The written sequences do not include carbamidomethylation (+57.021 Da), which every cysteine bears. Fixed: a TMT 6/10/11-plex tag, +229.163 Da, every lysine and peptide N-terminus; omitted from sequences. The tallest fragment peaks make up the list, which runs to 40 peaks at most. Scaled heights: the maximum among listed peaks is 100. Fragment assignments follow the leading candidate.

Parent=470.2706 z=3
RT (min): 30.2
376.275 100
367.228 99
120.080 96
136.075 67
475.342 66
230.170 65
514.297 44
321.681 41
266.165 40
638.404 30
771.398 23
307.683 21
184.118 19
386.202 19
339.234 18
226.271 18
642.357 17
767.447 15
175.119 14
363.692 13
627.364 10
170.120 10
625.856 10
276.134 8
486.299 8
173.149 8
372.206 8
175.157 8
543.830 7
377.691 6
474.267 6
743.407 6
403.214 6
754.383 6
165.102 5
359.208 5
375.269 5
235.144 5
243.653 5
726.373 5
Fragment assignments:
m/z 120.080: immonium F
m/z 136.075: immonium Y
m/z 184.118: b1^2
m/z 230.170: tag ion
m/z 276.134: internal FQ
m/z 321.681: b3^2
m/z 339.234: a1
m/z 367.228: b1
m/z 376.275: y1
m/z 377.691: b4-17^2
m/z 386.202: b4^2
m/z 475.342: y2
m/z 486.299: a2
m/z 514.297: b2
m/z 638.404: y3
m/z 642.357: b3
m/z 743.407: a4
m/z 767.447: y4
m/z 771.398: b4
Ranked matches: {"HFQEYVK": "firm, 99%"}
Theoretical neutral mass: 1407.7916 Da | Explained intensity: 78% | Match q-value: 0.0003 | Protein: Schlafen family member 11 (SLFN11, Q7Z7L1) | Precursor neutral mass: 1407.790 Da

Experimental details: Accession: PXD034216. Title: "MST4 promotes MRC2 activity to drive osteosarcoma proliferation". Origin (species): Homo sapiens. Recorded for this sample: strain: SaOS-2; material: osteosarcoma cells; tmt mix: MST4 overexpression and empty vector control, three replicates each. The proteins had been digested by trypsin. Precursors were fragmented using HCD; instrument: Orbitrap Fusion.